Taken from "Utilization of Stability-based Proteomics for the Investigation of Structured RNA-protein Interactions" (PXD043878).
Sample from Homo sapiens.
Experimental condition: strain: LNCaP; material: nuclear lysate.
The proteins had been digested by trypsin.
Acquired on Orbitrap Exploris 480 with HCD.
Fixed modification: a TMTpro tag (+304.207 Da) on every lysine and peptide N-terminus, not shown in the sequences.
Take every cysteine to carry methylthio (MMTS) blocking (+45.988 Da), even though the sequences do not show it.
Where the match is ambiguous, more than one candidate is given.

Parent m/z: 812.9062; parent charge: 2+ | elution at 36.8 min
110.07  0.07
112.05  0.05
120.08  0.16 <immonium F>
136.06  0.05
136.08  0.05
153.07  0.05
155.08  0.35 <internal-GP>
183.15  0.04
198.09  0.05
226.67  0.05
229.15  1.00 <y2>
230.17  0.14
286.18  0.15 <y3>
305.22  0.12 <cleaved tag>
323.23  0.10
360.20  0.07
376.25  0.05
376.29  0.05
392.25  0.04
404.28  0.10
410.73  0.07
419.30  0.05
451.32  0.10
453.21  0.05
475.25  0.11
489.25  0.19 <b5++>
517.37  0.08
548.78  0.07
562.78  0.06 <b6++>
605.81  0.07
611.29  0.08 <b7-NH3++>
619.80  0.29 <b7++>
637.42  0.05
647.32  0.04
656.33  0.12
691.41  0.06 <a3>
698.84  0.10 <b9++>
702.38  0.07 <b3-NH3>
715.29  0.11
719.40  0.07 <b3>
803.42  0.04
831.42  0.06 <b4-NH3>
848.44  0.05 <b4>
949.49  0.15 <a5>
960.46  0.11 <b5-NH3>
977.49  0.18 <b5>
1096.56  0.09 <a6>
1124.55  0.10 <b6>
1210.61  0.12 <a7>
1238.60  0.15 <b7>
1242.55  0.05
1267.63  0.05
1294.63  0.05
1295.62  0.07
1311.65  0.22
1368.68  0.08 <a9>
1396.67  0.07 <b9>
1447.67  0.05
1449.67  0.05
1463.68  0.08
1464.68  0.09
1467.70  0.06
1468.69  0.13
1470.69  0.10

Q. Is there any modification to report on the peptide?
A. No reportable modification.

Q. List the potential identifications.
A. REEEEFNTGPL
Probability correct: 0.99
Other possibilities: n/a

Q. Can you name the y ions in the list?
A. y2 and y3.